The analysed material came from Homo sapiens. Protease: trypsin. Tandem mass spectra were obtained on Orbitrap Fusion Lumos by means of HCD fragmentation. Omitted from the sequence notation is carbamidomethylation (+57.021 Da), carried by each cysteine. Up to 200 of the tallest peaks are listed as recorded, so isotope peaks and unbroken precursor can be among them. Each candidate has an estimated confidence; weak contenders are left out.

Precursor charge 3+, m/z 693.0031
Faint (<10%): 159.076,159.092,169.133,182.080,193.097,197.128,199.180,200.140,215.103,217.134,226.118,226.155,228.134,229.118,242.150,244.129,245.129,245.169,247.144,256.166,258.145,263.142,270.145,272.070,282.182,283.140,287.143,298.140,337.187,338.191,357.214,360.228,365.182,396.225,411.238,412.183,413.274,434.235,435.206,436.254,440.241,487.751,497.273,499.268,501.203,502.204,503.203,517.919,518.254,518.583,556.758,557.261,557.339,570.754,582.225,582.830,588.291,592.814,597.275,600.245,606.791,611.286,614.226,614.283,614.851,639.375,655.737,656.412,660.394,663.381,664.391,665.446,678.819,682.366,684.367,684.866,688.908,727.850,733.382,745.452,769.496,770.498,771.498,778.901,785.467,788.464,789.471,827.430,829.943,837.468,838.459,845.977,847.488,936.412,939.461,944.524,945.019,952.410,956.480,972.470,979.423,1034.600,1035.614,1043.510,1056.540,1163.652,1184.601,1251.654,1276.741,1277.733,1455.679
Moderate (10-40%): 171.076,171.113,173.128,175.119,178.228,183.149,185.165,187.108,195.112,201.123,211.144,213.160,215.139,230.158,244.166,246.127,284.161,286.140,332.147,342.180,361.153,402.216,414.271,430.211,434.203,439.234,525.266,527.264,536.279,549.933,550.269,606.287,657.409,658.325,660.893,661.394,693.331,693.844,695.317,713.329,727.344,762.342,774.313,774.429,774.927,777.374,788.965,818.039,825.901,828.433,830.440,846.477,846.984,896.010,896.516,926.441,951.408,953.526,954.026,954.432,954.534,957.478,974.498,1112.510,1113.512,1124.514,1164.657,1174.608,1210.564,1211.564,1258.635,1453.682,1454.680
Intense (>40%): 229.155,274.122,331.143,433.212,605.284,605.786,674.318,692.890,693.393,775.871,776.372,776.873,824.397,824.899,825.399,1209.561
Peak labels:
175.119  y1
774.313  y7
1112.510  y10
556.758  y10++
1209.561  y11
605.284  y11++
678.819  y12++
1453.682  y13
727.344  y13++
775.871  y14++
824.397  y15++
274.122  b2
331.143  b3
430.211  b4
527.264  b5
246.127  a2
402.216  a4
499.268  a5
342.180  internal PPF
396.225  internal PIQG
436.254  internal PPIQ
439.234  internal PPPF
332.147  b3 iso1
440.241  internal PPPF iso1
557.261  y10++ iso1
605.786  y11++ iso1
606.287  y11++ iso2
606.791  y11++ iso3
727.850  y13++ iso1
776.372  y14++ iso1
776.873  y14++ iso2
777.374  y14++ iso3
824.899  y15++ iso1
825.399  y15++ iso2
825.901  y15++ iso3
1113.512  y10 iso1
1210.564  y11 iso1
1211.564  y11 iso2
1454.680  y13 iso1
1455.679  y13 iso2
Peptide candidates:
  CLGVPPPFPPIQGCMHGGR (firm, 98%)
Mods: only the fixed ones | Calculated monoisotopic mass: 2075.9856 Da | Matched intensity: 39% | Backbone bonds with an ion: 10 of 18 | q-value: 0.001 | Source protein: Tubulointerstitial nephritis antigen-like (TINAGL1, Q9GZM7) | Protein positions: 92-110 | Species: Homo sapiens | Observed mass: 2075.987 Da | Cleavage: one end was not made by the enzyme